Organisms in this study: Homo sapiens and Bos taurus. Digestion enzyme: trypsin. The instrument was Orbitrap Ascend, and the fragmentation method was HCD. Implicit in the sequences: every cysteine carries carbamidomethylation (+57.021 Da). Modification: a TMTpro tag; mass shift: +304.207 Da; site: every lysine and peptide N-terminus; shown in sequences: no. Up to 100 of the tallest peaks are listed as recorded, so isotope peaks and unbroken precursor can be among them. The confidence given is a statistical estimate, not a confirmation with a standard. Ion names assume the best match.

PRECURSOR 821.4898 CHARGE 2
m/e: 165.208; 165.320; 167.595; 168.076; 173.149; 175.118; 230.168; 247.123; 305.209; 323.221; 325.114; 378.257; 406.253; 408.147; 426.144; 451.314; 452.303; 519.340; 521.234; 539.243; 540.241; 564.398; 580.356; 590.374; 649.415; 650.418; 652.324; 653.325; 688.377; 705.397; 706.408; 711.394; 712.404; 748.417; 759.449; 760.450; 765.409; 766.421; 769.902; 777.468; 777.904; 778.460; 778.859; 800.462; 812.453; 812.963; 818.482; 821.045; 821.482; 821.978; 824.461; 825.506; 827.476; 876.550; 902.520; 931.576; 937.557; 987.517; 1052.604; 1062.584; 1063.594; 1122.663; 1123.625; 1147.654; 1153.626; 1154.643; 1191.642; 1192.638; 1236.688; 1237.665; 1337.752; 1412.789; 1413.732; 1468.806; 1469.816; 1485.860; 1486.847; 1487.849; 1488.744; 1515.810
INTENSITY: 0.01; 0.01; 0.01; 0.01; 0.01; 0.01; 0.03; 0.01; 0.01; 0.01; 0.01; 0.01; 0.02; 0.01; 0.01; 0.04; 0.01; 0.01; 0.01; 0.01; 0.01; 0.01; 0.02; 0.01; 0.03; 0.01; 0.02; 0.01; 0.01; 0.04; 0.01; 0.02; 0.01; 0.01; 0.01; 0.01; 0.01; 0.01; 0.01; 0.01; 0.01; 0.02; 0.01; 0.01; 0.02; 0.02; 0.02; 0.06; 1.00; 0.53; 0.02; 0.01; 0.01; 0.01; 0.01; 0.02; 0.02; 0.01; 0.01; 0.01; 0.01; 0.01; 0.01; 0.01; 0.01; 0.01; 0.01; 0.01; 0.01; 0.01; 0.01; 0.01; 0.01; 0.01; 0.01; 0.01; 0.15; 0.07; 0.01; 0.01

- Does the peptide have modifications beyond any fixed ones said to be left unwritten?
  No, none to report.

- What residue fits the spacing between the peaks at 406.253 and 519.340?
  The gap is 113.087, which matches leucine or isoleucine (L/I), residue mass 113.084.

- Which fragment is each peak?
  305.21: cleaved tag
378.26: a1
406.25: b1
451.31: y1
519.34: b2
580.36: y2
590.37: b3
705.40: b4
711.39: y3
800.46: b5-18
818.48: b5
821.48: prec^2
821.98: prec^2+i
931.58: b6
937.56: y5
1123.63: y7
1191.64: b8
1192.64: b8+i
1236.69: y8

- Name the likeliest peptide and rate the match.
  TLADIIMEK, probability 90%